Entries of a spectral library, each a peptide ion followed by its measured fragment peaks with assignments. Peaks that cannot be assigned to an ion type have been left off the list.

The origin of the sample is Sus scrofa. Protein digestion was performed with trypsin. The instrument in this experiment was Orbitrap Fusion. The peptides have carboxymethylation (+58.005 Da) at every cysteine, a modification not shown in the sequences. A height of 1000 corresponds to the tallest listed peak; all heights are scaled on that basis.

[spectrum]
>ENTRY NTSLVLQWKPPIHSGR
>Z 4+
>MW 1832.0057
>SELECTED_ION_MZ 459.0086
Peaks
#1 763.421 (1000) y7
#2 382.214 (505) y7++
#3 173.128 (252) int(SL-CO)
#4 659.873 (239) y11++
#5 594.821 (227) y10-NH3++
#6 201.123 (201) int(SL)
#7 185.165 (193) int(LV-CO)
#8 666.368 (164) y6
#9 456.231 (154) y4
#10 315.182 (152) int(WK)
#11 603.330 (146) y10++
#12 594.326 (142) y10-H2O++
#13 188.103 (123) a2
#14 319.172 (123) y3
#15 446.261 (121) y8++
#16 216.098 (119) b2
#17 539.302 (114) y9++
#18 709.406 (111) y12++
#19 242.149 (107) int(LQ)
#20 891.514 (89) y8
#21 440.249 (86) y11+++
#22 213.159 (84) int(LV)
#23 228.619 (80) y4++
#24 300.192 (68) int(SLV)
#25 473.274 (67) y12+++
#26 159.092 (66) Imm-W
#27 1077.591 (66) y9
#28 333.688 (64) y6++
#29 341.218 (61) int(VLQ)
#30 689.395 (50) b12++
#31 199.071 (42) b2-NH3
#32 428.231 (41) int(LQW)
#33 746.400 (41) y7-NH3
#34 510.970 (34) y13+++
#35 287.150 (32) int(QW-CO)
#36 569.316 (30) y5
#37 175.118 (30) y1
#38 285.120 (29) b3-H2O
#39 315.144 (26) int(QW)
Certainty: 99%

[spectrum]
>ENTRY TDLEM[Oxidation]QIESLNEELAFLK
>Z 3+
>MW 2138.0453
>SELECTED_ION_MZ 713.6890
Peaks
#1 963.516 (1000) y8
#2 847.388 (684) b7
#3 720.431 (457) y6
#4 478.301 (406) y4
#5 734.300 (396) b6
#6 1163.632 (349) y10
#7 591.388 (342) y5
#8 407.266 (320) y3
#9 1045.448 (308) b9-H2O
#10 1293.666 (289) y11 iso1
#11 606.242 (255) b5
#12 946.502 (232) y8-NH3
#13 850.468 (223) y7 iso1
#14 849.470 (212) y7
#15 217.082 (202) b2
#16 1292.667 (197) y11
Certainty: 99%

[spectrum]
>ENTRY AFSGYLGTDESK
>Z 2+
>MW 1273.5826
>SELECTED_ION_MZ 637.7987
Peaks
#1 1056.484 (1000) y10
#2 191.118 (782) a2
#3 749.367 (614) y7
#4 120.081 (428) Imm-F
#5 969.452 (388) y9
#6 129.102 (379) y1-H2O
#7 136.076 (325) Imm-Y
#8 219.113 (268) b2
#9 912.430 (203) y8
#10 308.124 (125) int(SGY)
#11 234.145 (109) y2
#12 579.263 (107) y5
#13 478.219 (80) y4
#14 1038.476 (74) y10-H2O
#15 306.146 (71) b3
Certainty: 99%

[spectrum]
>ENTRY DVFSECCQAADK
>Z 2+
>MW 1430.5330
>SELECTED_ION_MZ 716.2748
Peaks
#1 1070.376 (1000) y9
#2 187.108 (753) a2
#3 854.303 (539) y7
#4 1217.444 (483) y10
#5 983.345 (472) y8
#6 215.103 (316) b2
#7 609.228 (214) y10++
#8 693.288 (154) y6
#9 362.172 (123) b3
#10 235.108 (115) int(FS)
#11 404.215 (112) y4
#12 262.140 (105) y2
#13 333.178 (100) y3
#14 207.113 (99) int(FS-CO)
#15 965.334 (99) y8-H2O
#16 600.222 (95) y10-H2O++
#17 346.140 (68) int(FSE-H2O)
#18 1052.366 (59) y9-H2O
#19 532.272 (52) y5
#20 431.193 (40) b4-H2O
#21 449.204 (40) b4
#22 1199.434 (37) y10-H2O
#23 147.113 (35) y1
#24 217.097 (31) int(FS-H2O)
#25 560.237 (29) b5-H2O
#26 535.694 (26) y9++
#27 364.151 (23) int(FSE)
#28 451.096 (19) int(CCQ)
#29 378.098 (18) int(SEC)
#30 492.177 (18) y8++
#31 837.269 (17) y7-NH3
#32 707.266 (17) precursor-H2O++
#33 515.245 (16) y5-NH3
#34 129.102 (16) y1-H2O
#35 522.132 (16) int(CCQA)
#36 525.166 (14) int(FSEC)
#37 836.291 (14) y7-H2O
#38 130.086 (14) y1-NH3
#39 344.160 (14) b3-H2O
Certainty: 99%